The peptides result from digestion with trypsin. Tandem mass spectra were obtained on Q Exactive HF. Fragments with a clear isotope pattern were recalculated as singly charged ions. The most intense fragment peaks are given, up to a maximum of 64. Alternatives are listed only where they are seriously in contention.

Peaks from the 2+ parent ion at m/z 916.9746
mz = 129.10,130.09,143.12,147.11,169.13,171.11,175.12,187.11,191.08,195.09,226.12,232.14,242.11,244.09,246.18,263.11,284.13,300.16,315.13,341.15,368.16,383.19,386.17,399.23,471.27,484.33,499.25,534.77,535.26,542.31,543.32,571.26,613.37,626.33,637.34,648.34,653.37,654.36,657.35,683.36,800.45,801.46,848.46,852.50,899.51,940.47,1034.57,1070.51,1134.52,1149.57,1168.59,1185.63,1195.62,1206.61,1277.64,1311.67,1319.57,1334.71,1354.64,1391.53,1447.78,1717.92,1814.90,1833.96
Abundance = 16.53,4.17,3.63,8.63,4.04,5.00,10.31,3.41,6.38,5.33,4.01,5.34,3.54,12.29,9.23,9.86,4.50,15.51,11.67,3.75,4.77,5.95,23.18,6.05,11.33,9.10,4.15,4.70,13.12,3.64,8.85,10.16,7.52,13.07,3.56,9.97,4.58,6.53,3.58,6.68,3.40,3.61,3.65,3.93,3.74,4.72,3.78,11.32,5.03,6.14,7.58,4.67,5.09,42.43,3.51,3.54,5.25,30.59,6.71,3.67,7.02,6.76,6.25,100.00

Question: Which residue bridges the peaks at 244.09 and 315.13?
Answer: The interval measures 71.04 and matches alanine (A), residue mass 71.04.

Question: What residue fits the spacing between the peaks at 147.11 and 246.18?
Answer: That is a gap of 99.07, so it matches valine (V) (residue mass 99.07).

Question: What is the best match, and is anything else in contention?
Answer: DGAAALKGDSVTVIC(+57.02)EVK
Confidence: very strong

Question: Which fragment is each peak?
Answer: 129.10 (y1-H2O); 130.09 (y1-NH3); 147.11 (y1); 244.09 (b3); 246.18 (y2); 315.13 (b4); 368.16 (b5-H2O); 386.17 (b5); 499.25 (b6); 534.77 (b12-H2O^2+); 535.26 (y4); 648.34 (y5); 848.46 (y7); 1034.57 (y9); 1168.59 (b13-NH3); 1185.63 (b13); 1206.61 (y11); 1334.71 (y12); 1447.78 (y13); 1717.92 (y17)

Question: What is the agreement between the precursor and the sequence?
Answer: The mass error is -0.2 ppm, as the calculated m/z is 916.9748.

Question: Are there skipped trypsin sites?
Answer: n = 1; after K7.